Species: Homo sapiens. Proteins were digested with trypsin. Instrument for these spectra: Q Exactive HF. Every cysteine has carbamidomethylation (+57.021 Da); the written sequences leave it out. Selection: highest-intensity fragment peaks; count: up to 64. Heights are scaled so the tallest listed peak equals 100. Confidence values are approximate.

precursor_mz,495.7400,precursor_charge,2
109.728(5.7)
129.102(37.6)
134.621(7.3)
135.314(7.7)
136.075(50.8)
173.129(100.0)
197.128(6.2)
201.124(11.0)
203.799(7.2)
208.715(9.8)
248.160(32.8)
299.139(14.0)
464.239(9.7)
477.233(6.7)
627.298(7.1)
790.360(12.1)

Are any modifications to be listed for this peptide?
No.

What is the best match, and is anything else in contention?
SLYYTDTK [90%]

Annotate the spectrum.
  173.13 a2
  136.08 immonium Y
  129.10 y1-H2O
  248.16 y2
  790.36 y6
  201.12 b2
  464.24 y4
  627.30 y5